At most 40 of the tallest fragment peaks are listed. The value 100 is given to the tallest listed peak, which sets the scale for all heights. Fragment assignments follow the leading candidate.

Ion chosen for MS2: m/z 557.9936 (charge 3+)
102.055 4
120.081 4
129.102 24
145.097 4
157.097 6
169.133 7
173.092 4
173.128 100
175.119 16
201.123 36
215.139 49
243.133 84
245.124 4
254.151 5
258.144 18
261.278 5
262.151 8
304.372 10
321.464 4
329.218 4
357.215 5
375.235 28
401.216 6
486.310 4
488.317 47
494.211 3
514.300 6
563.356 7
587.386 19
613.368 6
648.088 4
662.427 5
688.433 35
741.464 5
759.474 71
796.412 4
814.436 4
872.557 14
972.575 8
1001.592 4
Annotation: 173.128 a2, 759.474 y7, 215.139 int. TL, 488.317 y4, 201.123 b2, 688.433 y6, 375.235 y3, 129.102 int. GV-28, 587.386 y5, 258.144 b3, 175.119 y1, 972.575 y10, 262.151 y2, 157.097 int. GV, 741.464 y7-18, 357.215 b4, 145.097 int. AT-28, 814.436 b9, 796.412 b9-18, 245.124 y2-17, 102.055 imm E, 173.092 int. AT, 329.218 a4
Assignment: SLGVETLGGVATVLISR (prob. 99%)
Matched intensity: 74%
Cleavages seen: 12 of 16
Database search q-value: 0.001
Peptide ends: one end was not made by the enzyme
Order taken from the database: S1-L2, E5-L7

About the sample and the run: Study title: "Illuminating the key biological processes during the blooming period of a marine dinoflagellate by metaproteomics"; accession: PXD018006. Organism(s): Prorocentrum donghaiense. Experimental condition: material: cells (field phytoplankton); setting: coastal sea, dinoflagellate bloom area; extract: tryptic peptides, high-pH reversed-phase fraction. The protease here was trypsin. Run on Q Exactive HF, fragmented with HCD.